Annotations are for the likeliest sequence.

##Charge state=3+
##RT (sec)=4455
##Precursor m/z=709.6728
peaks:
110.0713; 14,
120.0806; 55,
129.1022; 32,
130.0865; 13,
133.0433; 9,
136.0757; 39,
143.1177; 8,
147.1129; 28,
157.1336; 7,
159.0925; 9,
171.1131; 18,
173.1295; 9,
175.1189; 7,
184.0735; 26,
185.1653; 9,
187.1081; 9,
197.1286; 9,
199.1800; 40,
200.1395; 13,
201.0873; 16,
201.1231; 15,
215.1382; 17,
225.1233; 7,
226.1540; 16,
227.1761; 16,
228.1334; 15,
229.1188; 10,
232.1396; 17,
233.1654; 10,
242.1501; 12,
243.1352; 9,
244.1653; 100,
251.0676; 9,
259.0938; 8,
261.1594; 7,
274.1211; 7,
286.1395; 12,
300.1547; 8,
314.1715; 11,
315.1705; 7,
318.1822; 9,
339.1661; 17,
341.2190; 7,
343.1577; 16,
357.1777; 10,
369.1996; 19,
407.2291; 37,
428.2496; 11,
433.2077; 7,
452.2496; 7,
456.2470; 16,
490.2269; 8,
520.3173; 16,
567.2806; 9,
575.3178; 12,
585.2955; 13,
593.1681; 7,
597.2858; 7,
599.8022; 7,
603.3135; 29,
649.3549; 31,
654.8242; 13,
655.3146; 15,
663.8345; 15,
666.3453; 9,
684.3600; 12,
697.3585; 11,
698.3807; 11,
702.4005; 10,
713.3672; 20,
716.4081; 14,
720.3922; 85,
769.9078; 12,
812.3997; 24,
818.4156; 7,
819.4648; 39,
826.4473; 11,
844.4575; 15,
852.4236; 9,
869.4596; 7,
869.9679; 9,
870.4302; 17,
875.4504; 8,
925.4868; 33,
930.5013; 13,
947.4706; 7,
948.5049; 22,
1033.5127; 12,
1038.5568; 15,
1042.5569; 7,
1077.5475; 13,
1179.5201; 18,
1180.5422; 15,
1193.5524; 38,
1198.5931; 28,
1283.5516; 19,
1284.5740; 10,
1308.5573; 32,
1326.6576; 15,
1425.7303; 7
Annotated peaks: y1 147.1129; y2 244.1653; y3 407.2291; y4 520.3173; y5 649.3549; y6 720.3922; y7 819.4648; y8 948.5049; y9 1077.5475; y10 1180.5422; y11 1283.5516; b2 171.1131; b3 286.1395; b4 343.1577; b5 456.2470; b6 603.3135; b8 844.4575; b9 947.4706; b11 1179.5201; b12 1308.5573; y1-H2O 129.1022; y1-NH3 130.0865; y2-H2O 226.1540; y8-H2O 930.5013; b7-H2O 698.3807; b8-H2O 826.4473; a2 143.1177; a5 428.2496; a6 575.3178; internal AE 201.0873; internal EV-CO 201.1231; internal EL-CO 215.1382; internal EL-H2O 225.1233; internal EV 229.1188; internal LF-CO 233.1654; internal LQ 242.1501; internal EL 243.1352; internal EE 259.0938; internal LF 261.1594; internal EVA 300.1547; internal AEL 314.1715; internal GLF 318.1822; internal DGLF 433.2077; immonium F 120.0806; immonium Y 136.0757
Hits:
1) LGDGLFLQCCEEVAELYPK (confidence 99%)
Mods: none; Molecular formula: C95H147N21O30S2; Calculated mass: 2126.0064 Da; Backbone bonds with an ion: 16 of 18; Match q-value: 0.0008

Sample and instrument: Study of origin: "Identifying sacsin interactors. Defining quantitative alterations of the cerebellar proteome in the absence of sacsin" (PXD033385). The study covers Homo sapiens and Mus musculus. Sample details: strain: C57BL/6; material: cerebellum; genotype: wild type; extract: whole tissue lysate (8 M urea); method: Orbitrap Exploris 480. The protease here was trypsin. Fragmentation was done with HCD.